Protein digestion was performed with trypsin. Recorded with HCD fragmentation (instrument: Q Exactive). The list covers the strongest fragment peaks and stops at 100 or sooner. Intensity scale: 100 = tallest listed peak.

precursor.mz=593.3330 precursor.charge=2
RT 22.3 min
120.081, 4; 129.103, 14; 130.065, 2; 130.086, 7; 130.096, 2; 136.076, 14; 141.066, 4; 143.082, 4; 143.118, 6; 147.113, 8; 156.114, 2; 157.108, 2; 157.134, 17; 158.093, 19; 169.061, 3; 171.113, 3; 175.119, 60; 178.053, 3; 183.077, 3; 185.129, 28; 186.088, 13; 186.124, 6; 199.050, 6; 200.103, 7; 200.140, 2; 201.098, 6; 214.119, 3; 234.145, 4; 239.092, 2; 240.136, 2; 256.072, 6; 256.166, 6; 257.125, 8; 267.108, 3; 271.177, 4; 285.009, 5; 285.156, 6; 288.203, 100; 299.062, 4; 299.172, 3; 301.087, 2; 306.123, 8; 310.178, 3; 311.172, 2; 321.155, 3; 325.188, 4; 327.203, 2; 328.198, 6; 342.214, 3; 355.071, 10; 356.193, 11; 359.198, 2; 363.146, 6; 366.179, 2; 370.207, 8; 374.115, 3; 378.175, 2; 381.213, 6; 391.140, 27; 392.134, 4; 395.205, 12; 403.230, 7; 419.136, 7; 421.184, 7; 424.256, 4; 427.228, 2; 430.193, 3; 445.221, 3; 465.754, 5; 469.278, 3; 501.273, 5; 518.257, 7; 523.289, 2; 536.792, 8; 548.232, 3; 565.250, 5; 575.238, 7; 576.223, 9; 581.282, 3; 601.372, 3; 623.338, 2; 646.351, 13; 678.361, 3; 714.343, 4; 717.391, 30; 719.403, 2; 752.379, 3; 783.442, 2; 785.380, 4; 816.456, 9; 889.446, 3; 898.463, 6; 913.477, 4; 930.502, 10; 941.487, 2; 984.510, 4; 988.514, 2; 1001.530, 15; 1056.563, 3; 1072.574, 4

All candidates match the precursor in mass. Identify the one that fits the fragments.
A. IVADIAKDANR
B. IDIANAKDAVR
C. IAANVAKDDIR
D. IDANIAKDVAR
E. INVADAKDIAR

Choose C, IAANVAKDDIR. For the b and y ions, the match counts are 3 for A, 3 for B, 20 for C, 3 for D and 4 for E.

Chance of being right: 0.99
Fragment ions:
- 175.119: y1+ +R
- 288.203: y2+ +I
- 403.230: y3+ +D
- 518.257: y4+ +D
- 646.351: y5+ +K
- 717.391: y6+ +A
- 359.198: y6++
- 816.456: y7+ +V
- 930.502: y8+ +N
- 465.754: y8++
- 1001.530: y9+ +A
- 501.273: y9++
- 1072.574: y10+ +A
- 536.792: y10++
- 185.129: b2+ +IA
- 256.166: b3+ +A
- 370.207: b4+ +N
- 469.278: b5+ +V
- 783.442: b8+ +AKD
- 898.463: b9+ +D
- 157.108: y1-H2O+
- 158.093: y1-NH3+
- 271.177: y2-NH3+
- 913.477: y8-NH3+
- 984.510: y9-NH3+
- 523.289: b6-NH3+
- 157.134: a2+
- 342.214: a4+
- 143.082: internal AA
- 143.118: internal VA-CO
- 171.113: internal VA
- 186.088: internal AN
- 186.124: internal NV-CO
- 200.140: internal AK
- 214.119: internal NV
- 257.125: internal AAN
- 285.156: internal ANV
- 356.193: internal AANV
- 430.193: internal AKDD